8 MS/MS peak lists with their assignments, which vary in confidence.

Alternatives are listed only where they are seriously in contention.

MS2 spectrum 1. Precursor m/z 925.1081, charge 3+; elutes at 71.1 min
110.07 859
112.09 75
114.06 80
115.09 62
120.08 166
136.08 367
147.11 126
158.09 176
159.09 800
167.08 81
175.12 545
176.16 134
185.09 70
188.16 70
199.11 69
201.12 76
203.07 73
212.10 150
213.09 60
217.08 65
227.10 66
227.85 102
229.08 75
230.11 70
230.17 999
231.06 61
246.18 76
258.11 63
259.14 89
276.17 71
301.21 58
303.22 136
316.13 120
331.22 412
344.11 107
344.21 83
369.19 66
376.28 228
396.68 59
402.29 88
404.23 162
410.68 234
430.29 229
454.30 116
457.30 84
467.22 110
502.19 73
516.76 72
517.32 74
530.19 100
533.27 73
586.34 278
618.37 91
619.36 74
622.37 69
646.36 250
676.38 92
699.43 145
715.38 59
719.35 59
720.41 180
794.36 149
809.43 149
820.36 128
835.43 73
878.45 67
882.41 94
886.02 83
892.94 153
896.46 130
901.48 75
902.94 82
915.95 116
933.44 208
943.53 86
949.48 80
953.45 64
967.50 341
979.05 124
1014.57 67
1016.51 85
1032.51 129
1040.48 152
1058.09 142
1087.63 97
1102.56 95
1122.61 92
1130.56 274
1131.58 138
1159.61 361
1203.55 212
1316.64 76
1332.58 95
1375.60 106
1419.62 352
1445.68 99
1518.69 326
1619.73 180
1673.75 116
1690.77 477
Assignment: (+229.16)-NIEISDDEDDTHPNIDTPSLFR selected as M+1
Conf.: 0.99
Alternatives: none close
Ion assignments: {"110.07": "imm H", "112.09": "imm R-17", "120.08": "imm F", "158.09": "y1-17", "175.12": "y1", "230.17": "cleaved tag", "344.21": "b1", "457.30": "b2", "586.34": "b3", "619.36": "y5", "699.43": "b4", "720.41": "y6", "835.43": "y7", "901.48": "b6", "1016.51": "b7", "1159.61": "y10", "1375.60": "b10"}

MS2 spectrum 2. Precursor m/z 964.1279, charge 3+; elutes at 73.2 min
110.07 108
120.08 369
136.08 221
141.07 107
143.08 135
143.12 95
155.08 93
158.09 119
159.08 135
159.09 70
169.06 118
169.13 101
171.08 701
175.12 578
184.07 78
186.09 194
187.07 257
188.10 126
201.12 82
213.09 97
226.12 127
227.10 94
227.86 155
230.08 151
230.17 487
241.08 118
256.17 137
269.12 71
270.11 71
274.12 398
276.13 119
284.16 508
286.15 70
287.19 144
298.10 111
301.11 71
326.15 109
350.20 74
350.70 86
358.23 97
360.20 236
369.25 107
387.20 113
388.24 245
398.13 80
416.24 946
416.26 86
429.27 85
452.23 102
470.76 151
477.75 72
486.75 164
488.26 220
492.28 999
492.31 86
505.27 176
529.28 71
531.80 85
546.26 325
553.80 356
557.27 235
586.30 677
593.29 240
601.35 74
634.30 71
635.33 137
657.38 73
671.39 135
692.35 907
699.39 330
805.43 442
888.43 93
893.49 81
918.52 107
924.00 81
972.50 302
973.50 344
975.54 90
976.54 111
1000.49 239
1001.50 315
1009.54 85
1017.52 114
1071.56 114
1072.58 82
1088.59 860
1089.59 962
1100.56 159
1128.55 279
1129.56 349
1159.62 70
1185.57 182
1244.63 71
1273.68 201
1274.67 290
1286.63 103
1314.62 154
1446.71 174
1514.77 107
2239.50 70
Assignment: (+229.16)-GEP(+15.99)GLDGFQGEEGDGGAPGLIGFQGQR
Conf.: 0.75
Alternatives: none close
Ion assignments: {"120.08": "imm F", "158.09": "y1-17", "175.12": "y1", "186.09": "int GGA", "226.12": "int GAP", "230.08": "int GDG", "230.17": "cleaved tag", "284.16": "int P(+15.99)GL", "286.15": "y2-17", "287.19": "b1", "301.11": "int DGGA", "360.20": "y3", "388.24": "a2", "416.24": "b2", "488.26": "y4", "529.28": "b3", "586.30": "b4", "635.33": "y5", "671.39": "a5", "692.35": "y6", "699.39": "b5", "805.43": "y7", "918.52": "y8", "975.54": "y9", "1000.49": "b8-18", "1128.55": "b9-18", "1129.56": "b9-18 isotope", "1185.57": "b10-18", "1314.62": "b11-18"}

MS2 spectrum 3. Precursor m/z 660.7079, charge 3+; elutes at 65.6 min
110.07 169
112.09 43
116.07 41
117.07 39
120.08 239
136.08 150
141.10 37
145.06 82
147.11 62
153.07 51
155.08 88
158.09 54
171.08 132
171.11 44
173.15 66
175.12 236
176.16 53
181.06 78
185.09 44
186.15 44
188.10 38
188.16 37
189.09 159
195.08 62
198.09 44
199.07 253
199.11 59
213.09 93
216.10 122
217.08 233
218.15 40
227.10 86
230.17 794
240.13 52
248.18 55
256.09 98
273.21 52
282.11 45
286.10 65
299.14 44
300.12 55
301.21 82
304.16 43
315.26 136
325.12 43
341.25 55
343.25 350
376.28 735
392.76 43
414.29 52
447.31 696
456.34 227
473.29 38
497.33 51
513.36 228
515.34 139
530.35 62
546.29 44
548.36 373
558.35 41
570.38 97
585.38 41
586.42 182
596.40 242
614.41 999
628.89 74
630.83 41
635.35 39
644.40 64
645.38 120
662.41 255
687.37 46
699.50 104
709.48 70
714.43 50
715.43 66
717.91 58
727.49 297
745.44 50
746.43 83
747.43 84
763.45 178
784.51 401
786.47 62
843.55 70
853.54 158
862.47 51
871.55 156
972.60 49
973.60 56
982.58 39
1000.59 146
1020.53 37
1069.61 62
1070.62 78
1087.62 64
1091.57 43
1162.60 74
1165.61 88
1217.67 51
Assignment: (+229.16)-LLGTIGSESETNTAK(+229.16) selected as M+1
Conf.: 0.99
Alternatives: none close
Ion assignments: {"117.07": "int GS-28", "145.06": "int GS", "171.11": "int LG", "188.10": "int TN-28", "189.09": "int SE-28", "198.09": "int TN-18", "199.07": "int SE-18", "216.10": "int TN", "217.08": "int SE", "230.17": "cleaved tag", "315.26": "a1", "343.25": "b1", "376.28": "y1", "447.31": "y2", "456.34": "b2", "513.36": "b3", "530.35": "y3-18", "546.29": "y14^3+", "548.36": "y3", "586.42": "a4", "596.40": "b4-18", "614.41": "b4", "644.40": "y4-18", "645.38": "y4-17", "662.41": "y4", "699.50": "a5", "709.48": "b5-18", "727.49": "b5", "745.44": "y5-18", "746.43": "y5-17", "747.43": "y5-17 isotope", "763.45": "y5", "784.51": "b6", "843.55": "a7", "853.54": "b7-18", "871.55": "b7", "972.60": "a8", "973.60": "a8 isotope", "982.58": "b8-18", "1000.59": "b8", "1069.61": "b9-18", "1070.62": "b9-18 isotope", "1087.62": "b9"}

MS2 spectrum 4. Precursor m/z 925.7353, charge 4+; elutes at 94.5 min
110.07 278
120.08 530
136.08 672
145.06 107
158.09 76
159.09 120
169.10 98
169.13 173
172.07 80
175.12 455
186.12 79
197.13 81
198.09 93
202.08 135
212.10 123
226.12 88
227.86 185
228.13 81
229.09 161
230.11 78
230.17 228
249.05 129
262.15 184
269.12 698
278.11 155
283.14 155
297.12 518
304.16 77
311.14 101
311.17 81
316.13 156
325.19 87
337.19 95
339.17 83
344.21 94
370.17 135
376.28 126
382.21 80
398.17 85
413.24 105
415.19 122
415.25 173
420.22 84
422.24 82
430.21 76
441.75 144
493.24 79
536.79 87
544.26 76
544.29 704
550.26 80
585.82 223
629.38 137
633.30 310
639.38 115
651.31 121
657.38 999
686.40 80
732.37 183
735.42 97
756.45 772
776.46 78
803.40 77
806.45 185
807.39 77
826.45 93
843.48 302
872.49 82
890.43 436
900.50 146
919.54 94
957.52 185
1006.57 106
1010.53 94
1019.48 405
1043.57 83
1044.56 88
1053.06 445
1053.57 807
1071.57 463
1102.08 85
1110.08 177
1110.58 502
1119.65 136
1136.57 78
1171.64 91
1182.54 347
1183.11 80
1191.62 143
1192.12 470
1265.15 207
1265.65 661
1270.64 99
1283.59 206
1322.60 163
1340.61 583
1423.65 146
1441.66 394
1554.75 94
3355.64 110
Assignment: (+229.16)-NAEIVSGGNVFYNPVQEFNRDLSIAALNVYR selected as M+1
Conf.: 0.99
Alternatives: none close
Ion assignments: {"120.08": "imm F", "136.08": "imm Y", "145.06": "int SG", "158.09": "y1-17", "169.13": "int PV-28", "172.07": "int GN", "175.12": "y1", "197.13": "int PV", "202.08": "int SGG", "212.10": "int NP", "228.13": "int VQ", "229.09": "int GGN", "230.17": "cleaved tag", "278.11": "int YN", "283.14": "int FY-28", "311.14": "int FY", "311.17": "int NPV", "316.13": "int SGGN", "325.19": "int PVQ", "344.21": "b1", "413.24": "int AEIV", "415.25": "b2", "420.22": "y3-17", "544.29": "b3", "629.38": "a4", "657.38": "b4", "735.42": "y6", "756.45": "b5", "806.45": "y7", "826.45": "y14^2+", "843.48": "b6", "900.50": "b7", "919.54": "y8", "957.52": "b8", "1006.57": "y9", "1043.57": "a9", "1053.06": "y18^2+", "1053.57": "y18^2+ isotope", "1071.57": "b9", "1110.08": "y19^2+", "1110.58": "y19^2+ isotope", "1119.65": "y10", "1183.11": "y20-17^2+", "1191.62": "y20^2+", "1192.12": "y20^2+ isotope", "1265.15": "y21^2+", "1265.65": "y21^2+ isotope"}

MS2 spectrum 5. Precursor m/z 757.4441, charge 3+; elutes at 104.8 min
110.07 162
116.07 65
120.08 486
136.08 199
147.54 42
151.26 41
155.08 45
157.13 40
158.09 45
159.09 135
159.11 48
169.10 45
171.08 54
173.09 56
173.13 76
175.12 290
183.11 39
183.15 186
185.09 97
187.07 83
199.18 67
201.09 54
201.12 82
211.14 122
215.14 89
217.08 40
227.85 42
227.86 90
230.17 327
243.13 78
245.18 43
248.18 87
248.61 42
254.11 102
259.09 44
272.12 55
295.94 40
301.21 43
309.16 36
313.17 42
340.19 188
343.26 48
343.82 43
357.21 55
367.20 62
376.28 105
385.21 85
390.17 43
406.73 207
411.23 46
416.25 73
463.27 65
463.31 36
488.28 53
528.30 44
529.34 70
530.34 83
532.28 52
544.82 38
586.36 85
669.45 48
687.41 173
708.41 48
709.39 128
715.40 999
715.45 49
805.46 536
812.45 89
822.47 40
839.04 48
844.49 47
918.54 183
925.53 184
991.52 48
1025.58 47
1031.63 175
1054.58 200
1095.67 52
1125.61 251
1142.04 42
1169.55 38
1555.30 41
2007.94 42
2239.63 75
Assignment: (+229.16)-WLGEPIEAIIIPSSLFVR selected as M+1
Conf.: 0.99
Alternatives: none close
Ion assignments: {"120.08": "imm F", "158.09": "y1-17", "159.09": "imm W", "173.09": "int EA-28", "173.13": "int SL-28", "175.12": "y1", "183.11": "int SL-18", "183.15": "int PI-28", "185.09": "int PS", "187.07": "int GE", "201.09": "int EA", "201.12": "int SL", "211.14": "int PI", "215.14": "int IE-28", "230.17": "cleaved tag", "243.13": "int IE", "254.11": "int PSS-18", "272.12": "int PSS", "340.19": "int EPI", "385.21": "int IPSS", "411.23": "int PIEA", "416.25": "b1", "529.34": "b2", "530.34": "b2 isotope", "532.28": "int PSSLF", "586.36": "b3", "687.41": "a4", "708.41": "y6", "715.40": "b4", "805.46": "y7", "812.45": "b5", "918.54": "y8", "925.53": "b6", "1031.63": "y9", "1054.58": "b7", "1125.61": "b8"}

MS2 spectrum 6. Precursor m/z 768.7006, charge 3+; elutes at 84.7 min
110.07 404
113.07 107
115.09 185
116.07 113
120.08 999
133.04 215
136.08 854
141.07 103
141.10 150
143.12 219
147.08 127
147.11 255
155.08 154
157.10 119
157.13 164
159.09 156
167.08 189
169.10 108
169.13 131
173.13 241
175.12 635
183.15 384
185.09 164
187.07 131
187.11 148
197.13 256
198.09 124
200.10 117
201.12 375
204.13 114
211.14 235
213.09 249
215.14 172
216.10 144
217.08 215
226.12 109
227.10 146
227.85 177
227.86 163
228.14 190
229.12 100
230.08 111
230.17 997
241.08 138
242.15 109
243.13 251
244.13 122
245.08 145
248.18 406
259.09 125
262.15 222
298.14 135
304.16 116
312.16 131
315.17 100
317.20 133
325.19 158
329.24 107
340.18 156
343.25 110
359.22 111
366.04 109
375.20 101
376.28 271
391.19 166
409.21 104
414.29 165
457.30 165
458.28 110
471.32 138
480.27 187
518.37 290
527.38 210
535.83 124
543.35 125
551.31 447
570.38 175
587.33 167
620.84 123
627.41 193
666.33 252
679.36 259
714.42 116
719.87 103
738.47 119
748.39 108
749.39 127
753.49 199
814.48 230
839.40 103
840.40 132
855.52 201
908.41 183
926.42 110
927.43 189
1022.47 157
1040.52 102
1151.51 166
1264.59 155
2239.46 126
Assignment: (+229.16)-SYAQC(+57.02)SLLEEMEQ(+0.98)IESR selected as M+1
Conf.: 0.50
Alternatives: (+229.16)-SYAQC(+57.02)SLLEEMEQIESR selected as M+2 (confidence 0.35)
Ion assignments, assuming the first: {"133.04": "imm C(cam)", "136.08": "imm Y", "175.12": "y1", "230.17": "cleaved tag", "244.13": "y4-17^2+", "262.15": "y2", "317.20": "b1", "391.19": "y3", "480.27": "b2", "551.31": "b3", "679.36": "b4", "839.40": "b5", "840.40": "b5 isotope", "908.41": "b6-18", "926.42": "b6", "927.43": "b6 isotope"}

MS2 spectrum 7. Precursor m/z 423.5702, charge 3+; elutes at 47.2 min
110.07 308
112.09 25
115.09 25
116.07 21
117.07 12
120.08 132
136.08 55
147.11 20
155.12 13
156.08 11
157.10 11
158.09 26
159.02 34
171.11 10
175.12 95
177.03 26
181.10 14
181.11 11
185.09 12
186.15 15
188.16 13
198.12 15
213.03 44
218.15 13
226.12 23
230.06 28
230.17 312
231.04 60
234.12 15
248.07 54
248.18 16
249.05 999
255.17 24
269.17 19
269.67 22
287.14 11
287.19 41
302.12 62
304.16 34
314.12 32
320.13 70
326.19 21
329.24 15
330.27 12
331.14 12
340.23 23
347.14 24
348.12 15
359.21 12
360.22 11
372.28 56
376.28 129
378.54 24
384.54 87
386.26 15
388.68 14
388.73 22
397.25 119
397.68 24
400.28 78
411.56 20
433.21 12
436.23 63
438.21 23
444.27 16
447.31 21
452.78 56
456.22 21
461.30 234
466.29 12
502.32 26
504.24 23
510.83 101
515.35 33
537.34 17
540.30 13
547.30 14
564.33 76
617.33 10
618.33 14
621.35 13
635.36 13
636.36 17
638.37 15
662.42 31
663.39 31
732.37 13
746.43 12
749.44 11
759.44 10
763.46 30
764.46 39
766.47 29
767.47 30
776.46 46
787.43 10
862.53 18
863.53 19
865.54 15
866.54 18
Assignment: (+229.16)-GLHNLAEER selected as M+1
Conf.: 0.90
Alternatives: none close
Ion assignments: {"110.07": "imm H", "112.09": "imm R-17", "158.09": "y1-17", "175.12": "y1", "230.17": "cleaved tag", "269.17": "b3^2+", "269.67": "b3^2+ isotope", "287.14": "y2-17", "287.19": "b1", "304.16": "y2", "326.19": "b4^2+", "372.28": "a2", "400.28": "b2", "433.21": "y3", "504.24": "y4", "537.34": "b3", "547.30": "b8^2+", "617.33": "y5", "618.33": "y5 isotope", "764.46": "b5"}

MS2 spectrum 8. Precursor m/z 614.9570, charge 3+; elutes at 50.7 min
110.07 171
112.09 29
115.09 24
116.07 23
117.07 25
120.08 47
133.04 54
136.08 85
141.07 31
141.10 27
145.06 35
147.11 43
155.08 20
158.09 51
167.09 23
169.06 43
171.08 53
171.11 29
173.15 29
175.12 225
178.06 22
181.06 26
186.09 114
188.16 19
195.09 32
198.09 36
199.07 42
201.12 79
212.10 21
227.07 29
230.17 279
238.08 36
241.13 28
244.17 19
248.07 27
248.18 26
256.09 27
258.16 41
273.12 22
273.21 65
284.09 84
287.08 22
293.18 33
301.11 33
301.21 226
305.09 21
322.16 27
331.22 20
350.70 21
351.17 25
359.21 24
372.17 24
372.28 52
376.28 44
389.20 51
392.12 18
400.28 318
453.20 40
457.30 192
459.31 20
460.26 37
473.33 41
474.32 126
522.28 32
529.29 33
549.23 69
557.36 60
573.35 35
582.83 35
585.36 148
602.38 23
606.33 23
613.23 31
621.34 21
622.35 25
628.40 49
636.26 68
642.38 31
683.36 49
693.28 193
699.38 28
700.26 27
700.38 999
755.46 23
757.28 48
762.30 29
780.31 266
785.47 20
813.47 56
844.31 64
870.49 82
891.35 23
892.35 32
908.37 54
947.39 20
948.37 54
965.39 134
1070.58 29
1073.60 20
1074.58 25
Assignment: (+229.16)-AVGQDLGQSGSC(+57.02)MM(+15.99)R selected as M+1
Conf.: 0.85
Alternatives: (+229.16)-AVGQDLGQSGSC(+57.02)M(+15.99)MR selected as M+1 (confidence 0.10)
Ion assignments, assuming the first: {"112.09": "imm R-17", "117.07": "int SG-28", "133.04": "imm C(cam)", "145.06": "int SG", "158.09": "y1-17", "171.11": "int LG", "175.12": "y1", "186.09": "int GQ", "230.17": "cleaved tag", "248.07": "int SC(+57.02)", "258.16": "y2-64", "273.12": "int GQS", "273.21": "a1", "287.08": "int GSC(+57.02)-18", "301.11": "int GQD", "301.21": "b1", "305.09": "int GSC(+57.02)", "322.16": "y2", "372.28": "a2", "389.20": "y3-64", "392.12": "int SGSC(+57.02)", "400.28": "b2", "453.20": "y3", "457.30": "b3", "549.23": "y4-64", "557.36": "a4", "585.36": "b4", "613.23": "y4", "636.26": "y5-64", "683.36": "b5-17", "693.28": "y12^2+", "700.26": "y5", "700.38": "b5", "757.28": "y6", "780.31": "y7-64", "785.47": "a6", "813.47": "b6", "844.31": "y7", "870.49": "b7", "908.37": "y8-64", "965.39": "y9-64"}

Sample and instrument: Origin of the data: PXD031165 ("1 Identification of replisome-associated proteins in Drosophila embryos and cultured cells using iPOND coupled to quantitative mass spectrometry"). Species: Drosophila melanogaster. Conditions of this sample: extract: iPOND streptavidin pull-down of EdU-labelled nascent chromatin; multiplexed conditions: EdU pulse and thymidine chase replicates. Peptides were generated by digestion with trypsin. The spectra were recorded with HCD fragmentation.